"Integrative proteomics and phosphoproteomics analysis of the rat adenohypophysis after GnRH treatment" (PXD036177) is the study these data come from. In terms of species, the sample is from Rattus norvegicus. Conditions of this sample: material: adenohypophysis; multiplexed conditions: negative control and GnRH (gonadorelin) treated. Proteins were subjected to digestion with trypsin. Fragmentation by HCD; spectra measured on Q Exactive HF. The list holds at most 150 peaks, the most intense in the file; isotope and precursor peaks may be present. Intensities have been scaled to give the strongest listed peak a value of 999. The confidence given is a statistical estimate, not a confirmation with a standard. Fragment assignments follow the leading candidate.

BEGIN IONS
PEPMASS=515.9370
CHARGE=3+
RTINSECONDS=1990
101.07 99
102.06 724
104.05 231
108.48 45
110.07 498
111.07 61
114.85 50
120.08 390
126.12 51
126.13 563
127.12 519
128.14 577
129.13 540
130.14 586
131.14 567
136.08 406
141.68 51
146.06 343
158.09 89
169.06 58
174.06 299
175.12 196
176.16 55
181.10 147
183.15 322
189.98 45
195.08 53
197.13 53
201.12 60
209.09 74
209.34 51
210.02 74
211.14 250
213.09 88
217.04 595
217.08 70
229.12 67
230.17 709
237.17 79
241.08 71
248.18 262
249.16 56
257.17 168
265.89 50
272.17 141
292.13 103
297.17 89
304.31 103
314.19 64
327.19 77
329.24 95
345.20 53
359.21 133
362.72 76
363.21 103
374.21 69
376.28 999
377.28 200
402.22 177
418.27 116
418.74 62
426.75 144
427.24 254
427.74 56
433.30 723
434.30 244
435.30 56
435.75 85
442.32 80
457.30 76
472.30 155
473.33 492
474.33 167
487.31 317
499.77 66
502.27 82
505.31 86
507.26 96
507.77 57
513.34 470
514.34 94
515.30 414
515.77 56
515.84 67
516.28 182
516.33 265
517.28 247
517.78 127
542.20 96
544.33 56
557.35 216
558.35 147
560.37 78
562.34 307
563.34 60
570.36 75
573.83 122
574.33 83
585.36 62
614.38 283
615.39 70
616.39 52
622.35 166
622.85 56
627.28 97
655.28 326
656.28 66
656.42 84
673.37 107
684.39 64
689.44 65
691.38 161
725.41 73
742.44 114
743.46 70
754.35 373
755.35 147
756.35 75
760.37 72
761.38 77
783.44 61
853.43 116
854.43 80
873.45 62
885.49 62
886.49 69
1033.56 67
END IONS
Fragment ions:
mz,ion
101.07,immonium Q
102.06,immonium E
104.05,immonium M
110.07,immonium H
111.07,immonium H isotope
126.12,reporter
126.13,reporter
127.12,reporter
128.14,reporter
129.13,reporter
130.14,reporter
131.14,reporter
136.08,immonium Y
146.06,a1
174.06,b1
230.17,tag ion
257.17,y2++
362.72,y4-H2O++
363.21,y4-NH3++
376.28,y1
377.28,y1 isotope
426.75,y5-H2O++
427.24,y5-NH3++
427.74,y5-NH3++ isotope
435.75,y5++
502.27,int PLYQ
513.34,y2
514.34,y2 isotope
573.83,y7++
574.33,y7++ isotope
614.38,y3
615.39,y3 isotope
616.39,y3 2nd isotope
622.35,y8++
725.41,y4-NH3
742.44,y4
1033.56,y6
Call: [+42.0106]-MEPLYQQTHK[+229.1629]
Confidence: 99%
Also possible: -
Chemical formula: C66[13C]4H109N16[15N]O20S
Theoretical neutral mass: 1544.7860 Da
Error: +2.0 ppm
Explained intensity: 47%
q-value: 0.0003
Protein match: Golgi SNAP receptor complex member 2 (Gosr2, O35165)
Location: 1-10
Species: Rattus norvegicus
Observed mass: 1544.789 Da